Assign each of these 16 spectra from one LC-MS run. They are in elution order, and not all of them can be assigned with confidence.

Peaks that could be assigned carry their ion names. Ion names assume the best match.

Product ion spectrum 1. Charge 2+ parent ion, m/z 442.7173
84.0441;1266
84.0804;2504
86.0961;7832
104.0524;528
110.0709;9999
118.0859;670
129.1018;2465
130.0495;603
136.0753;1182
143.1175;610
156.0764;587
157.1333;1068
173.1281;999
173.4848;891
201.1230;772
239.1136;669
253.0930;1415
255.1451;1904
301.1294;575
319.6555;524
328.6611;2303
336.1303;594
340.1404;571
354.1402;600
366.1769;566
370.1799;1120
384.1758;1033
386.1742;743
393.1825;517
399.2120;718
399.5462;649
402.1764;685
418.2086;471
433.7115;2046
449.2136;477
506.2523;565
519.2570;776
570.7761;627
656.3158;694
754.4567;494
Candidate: no peptide assigned

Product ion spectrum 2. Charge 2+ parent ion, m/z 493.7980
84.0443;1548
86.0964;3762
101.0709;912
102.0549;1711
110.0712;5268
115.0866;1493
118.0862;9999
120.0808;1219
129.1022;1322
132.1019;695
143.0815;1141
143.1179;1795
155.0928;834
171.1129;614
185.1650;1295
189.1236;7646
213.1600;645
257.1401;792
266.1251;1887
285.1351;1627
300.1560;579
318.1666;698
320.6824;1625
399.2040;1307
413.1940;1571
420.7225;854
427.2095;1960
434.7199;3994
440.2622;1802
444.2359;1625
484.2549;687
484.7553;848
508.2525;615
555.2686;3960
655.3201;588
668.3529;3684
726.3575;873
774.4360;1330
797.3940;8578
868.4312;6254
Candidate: unidentified

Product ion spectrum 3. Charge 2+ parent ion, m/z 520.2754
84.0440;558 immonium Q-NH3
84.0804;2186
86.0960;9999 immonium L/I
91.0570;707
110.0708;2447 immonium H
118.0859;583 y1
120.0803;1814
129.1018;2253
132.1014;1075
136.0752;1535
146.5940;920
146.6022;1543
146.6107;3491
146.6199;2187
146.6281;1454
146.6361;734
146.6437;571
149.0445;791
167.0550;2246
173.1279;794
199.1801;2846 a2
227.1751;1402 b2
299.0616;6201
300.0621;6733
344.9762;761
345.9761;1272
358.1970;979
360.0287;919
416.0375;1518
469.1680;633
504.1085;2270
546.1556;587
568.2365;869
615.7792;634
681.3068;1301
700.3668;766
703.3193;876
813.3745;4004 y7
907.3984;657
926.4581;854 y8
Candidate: LLDHSDIQV
Certainty: fair

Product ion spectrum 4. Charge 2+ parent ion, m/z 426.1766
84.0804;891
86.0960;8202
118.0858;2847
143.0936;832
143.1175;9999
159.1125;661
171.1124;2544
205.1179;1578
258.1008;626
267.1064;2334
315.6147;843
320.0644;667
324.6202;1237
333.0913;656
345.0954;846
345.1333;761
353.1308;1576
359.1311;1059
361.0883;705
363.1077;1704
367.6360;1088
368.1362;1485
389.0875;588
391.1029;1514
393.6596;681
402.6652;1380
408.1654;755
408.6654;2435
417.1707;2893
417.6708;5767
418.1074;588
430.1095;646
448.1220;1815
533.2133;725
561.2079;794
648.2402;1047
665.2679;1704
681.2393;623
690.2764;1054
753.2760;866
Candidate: none found

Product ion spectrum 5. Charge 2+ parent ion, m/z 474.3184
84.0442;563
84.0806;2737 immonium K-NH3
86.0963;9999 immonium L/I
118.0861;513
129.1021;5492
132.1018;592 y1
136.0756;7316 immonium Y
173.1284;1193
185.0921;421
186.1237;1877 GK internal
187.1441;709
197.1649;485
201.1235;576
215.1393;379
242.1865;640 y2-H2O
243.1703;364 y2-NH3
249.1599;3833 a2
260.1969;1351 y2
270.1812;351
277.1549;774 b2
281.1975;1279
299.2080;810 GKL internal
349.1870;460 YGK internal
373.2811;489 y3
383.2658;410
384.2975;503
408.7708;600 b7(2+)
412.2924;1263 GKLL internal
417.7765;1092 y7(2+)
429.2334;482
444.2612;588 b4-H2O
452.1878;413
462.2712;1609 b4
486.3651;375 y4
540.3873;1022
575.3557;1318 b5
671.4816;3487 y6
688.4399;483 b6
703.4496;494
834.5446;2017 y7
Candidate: LYGKLLKL
Certainty: good
Mods: none; Bonds covered: 6 of 7; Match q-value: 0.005; Taxon: Homo sapiens

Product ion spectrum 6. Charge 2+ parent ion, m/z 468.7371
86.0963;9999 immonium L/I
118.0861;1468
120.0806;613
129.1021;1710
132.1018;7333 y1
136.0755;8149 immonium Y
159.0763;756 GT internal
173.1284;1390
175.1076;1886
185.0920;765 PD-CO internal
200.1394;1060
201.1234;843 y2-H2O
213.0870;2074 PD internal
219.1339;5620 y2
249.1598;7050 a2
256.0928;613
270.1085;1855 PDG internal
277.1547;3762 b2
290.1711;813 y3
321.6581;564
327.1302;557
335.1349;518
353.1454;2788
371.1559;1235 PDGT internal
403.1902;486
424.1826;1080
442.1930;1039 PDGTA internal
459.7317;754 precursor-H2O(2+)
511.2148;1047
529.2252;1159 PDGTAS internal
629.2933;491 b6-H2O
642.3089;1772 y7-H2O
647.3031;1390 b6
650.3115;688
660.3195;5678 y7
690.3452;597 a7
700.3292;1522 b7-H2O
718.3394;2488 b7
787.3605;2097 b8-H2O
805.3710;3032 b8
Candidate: YLPDGTASL
Certainty: good
Mods: none; Bonds covered: 4 of 8; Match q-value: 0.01; Taxon: Homo sapiens

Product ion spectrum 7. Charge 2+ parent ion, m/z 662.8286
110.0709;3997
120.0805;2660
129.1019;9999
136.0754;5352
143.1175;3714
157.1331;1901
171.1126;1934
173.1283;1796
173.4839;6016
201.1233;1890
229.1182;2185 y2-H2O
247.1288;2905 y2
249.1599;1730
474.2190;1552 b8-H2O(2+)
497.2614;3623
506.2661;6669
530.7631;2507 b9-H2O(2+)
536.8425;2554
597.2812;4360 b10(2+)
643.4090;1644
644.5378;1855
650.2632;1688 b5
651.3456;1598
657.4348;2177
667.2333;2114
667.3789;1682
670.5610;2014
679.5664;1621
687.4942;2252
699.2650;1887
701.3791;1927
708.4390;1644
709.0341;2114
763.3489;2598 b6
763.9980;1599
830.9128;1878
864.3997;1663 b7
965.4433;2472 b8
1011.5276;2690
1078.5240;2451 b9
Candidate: KMM(ox)ENLTTLDL
Certainty: tentative
Close rivals: KM(ox)MENLTTLDL (tentative)
The fragments leave the site open.
Taxon: Homo sapiens

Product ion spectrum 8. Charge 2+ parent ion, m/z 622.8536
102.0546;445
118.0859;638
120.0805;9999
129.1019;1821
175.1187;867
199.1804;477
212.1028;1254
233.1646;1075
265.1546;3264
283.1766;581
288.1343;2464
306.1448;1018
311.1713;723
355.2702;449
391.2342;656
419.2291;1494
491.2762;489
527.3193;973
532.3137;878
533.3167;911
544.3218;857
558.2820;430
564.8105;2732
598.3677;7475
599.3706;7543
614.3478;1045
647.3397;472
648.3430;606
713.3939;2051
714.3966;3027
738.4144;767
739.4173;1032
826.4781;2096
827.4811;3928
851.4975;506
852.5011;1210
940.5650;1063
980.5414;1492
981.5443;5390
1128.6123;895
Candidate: unknown
Several fragments fit a peptide of similar m/z: KLIGDPNLEFV [z=2] - 118.0859: y1, 265.1546: y2, 355.2702: b3, 527.3193: b5, 738.4144: b7, 851.4975: b8, 980.5414: b9

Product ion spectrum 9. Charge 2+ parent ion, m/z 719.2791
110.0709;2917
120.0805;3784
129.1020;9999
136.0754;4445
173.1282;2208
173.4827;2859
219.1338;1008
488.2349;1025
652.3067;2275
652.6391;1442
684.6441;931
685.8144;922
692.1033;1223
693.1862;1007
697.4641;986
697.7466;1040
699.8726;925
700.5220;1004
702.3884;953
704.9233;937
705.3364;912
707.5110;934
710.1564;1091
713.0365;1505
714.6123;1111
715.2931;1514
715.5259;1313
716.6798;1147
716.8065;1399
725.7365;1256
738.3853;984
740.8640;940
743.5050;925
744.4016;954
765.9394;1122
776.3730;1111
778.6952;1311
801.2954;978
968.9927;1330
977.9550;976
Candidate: no reliable match

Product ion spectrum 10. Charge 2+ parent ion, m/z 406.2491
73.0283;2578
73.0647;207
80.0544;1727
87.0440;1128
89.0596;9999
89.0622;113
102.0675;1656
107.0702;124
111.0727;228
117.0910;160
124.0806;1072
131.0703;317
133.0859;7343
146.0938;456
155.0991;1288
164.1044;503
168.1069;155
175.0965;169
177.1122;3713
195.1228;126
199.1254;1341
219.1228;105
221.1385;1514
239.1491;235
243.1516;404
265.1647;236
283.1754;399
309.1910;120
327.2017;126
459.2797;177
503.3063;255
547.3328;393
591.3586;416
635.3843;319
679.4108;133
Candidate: no confident match

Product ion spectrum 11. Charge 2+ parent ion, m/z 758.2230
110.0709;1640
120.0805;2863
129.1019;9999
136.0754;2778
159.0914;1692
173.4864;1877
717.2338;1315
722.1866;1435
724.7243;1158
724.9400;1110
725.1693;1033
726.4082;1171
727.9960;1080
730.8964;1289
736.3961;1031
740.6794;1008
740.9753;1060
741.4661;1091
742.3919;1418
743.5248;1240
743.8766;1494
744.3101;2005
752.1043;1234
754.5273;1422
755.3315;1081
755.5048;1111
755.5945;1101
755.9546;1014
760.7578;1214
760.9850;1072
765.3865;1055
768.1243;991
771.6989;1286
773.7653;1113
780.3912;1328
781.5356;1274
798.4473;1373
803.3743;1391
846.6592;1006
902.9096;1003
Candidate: no peptide assigned

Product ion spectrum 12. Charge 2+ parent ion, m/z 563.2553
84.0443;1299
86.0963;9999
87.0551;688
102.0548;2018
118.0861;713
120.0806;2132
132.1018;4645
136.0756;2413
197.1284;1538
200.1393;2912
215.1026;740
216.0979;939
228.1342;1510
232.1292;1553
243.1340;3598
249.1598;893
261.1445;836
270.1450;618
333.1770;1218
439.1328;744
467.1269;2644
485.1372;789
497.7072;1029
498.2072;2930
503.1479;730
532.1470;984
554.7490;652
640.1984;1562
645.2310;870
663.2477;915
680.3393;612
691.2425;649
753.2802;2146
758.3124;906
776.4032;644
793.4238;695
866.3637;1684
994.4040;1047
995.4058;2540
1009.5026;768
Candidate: not identified

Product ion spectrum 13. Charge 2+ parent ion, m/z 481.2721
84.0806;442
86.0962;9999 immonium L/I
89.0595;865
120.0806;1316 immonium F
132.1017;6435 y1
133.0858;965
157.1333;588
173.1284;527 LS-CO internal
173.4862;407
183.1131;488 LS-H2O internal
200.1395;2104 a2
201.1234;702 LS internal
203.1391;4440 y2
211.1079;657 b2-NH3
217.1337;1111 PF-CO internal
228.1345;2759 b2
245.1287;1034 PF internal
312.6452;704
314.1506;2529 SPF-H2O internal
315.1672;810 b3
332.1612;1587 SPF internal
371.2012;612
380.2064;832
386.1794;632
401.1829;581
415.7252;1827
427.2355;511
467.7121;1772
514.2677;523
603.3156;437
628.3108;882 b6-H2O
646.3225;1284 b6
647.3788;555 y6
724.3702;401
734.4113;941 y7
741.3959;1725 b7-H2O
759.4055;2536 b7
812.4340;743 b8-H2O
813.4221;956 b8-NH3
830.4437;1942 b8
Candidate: NLSPFSIAL
Certainty: good
Mods: none; Bonds covered: 5 of 8; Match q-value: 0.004; Taxon: Homo sapiens

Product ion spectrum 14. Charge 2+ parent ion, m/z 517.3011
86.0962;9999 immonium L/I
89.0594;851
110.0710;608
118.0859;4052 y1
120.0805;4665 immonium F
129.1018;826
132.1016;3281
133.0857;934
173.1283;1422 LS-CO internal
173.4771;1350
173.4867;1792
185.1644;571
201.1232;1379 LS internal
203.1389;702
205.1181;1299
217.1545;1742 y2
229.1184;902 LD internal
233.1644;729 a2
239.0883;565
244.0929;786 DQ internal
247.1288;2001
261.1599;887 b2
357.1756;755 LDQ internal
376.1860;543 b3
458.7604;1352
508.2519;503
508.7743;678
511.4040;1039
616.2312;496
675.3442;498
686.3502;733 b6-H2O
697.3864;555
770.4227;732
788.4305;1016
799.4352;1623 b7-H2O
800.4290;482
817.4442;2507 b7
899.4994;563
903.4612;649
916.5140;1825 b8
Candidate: FLDQLSLVV
Certainty: fair

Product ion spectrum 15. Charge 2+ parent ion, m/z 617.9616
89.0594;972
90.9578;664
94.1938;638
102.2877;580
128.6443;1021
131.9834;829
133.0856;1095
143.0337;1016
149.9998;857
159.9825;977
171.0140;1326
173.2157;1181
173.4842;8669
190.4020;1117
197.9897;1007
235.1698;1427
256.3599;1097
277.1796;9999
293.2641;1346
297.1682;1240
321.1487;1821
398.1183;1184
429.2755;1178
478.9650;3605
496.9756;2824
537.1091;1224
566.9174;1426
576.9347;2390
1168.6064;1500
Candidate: no confident match

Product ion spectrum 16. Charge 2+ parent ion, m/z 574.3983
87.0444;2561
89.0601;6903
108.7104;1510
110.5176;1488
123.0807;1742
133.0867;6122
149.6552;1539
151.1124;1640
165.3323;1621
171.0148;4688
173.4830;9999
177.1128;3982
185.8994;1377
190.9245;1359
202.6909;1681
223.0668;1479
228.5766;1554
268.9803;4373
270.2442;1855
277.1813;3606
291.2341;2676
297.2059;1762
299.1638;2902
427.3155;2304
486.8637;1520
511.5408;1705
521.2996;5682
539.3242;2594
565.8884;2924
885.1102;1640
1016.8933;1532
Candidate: none found

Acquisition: The sample derives from Homo sapiens. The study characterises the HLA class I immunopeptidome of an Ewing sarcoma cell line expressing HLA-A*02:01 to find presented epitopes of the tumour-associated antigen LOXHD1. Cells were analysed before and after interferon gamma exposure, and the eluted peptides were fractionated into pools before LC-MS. Sample conditions: run type: fraction series; strain: SK-N-MC expressing HLA-A*02:01; material: cells; health: Ewing sarcoma; treatment: interferon gamma; dose: 100 IU/mL; time: 24 h; extract: HLA class I peptides (bb7.2 immunoprecipitation); fraction: 7. The peptides went into the measurement without being digested by a protease. MS/MS on Orbitrap Fusion, fragmentation by HCD.